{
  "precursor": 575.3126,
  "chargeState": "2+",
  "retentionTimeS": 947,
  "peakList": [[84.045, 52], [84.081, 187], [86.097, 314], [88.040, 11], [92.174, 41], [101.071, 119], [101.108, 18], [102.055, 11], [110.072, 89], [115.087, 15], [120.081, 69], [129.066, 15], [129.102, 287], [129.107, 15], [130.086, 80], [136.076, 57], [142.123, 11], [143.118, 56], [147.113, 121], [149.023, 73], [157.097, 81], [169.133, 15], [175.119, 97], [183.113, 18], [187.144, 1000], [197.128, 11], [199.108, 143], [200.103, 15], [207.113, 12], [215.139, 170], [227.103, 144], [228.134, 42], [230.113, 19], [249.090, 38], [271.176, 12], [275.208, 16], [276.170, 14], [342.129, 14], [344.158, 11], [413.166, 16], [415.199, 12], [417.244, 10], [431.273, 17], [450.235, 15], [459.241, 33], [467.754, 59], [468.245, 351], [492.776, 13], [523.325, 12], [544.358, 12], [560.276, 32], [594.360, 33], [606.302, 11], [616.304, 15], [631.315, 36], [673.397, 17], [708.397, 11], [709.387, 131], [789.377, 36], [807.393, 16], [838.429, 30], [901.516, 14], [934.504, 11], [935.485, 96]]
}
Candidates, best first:
1. TLPEN[Deamidated]ATFKK: 0.98
Elemental formula: C52H84N12O17
Monoisotopic mass: 1148.6077 Da
Explained intensity: 74%
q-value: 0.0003
Source protein: Thiol:disulfide interchange protein (dsbA, B6ENZ4)
Protein positions: 73-82
Precursor neutral mass: 1148.611 Da
Order not shown by the fragments: T1-L2, T7-F8
Ions assigned:
mz,ion
84.045,immonium E-H2O
84.081,immonium K-NH3
86.097,immonium L/I
101.108,immonium K
102.055,immonium E
120.081,immonium F
129.102,y1-H2O
130.086,y1-NH3
147.113,y1
187.144,a2
197.128,b2-H2O
199.108,int PE-CO
215.139,b2
227.103,int PE
275.208,y2
276.170,int FK
342.129,int PEN[Deamidated]
413.166,int PEN[Deamidated]A
459.241,y8-H2O²⁺
468.245,y8²⁺
523.325,y4
594.360,y5
709.387,y6
838.429,y7
935.485,y8

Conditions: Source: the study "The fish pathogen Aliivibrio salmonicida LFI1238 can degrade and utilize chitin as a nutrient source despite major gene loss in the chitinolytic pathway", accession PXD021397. The specimen is from Aliivibrio salmonicida LFI1238. Sample details: strain: LFI1238; medium: minimal medium with 1% beta-chitin as sole carbon source; time: mid-exponential phase. Protein digestion was performed with trypsin. Recorded with HCD fragmentation (instrument: Q Exactive).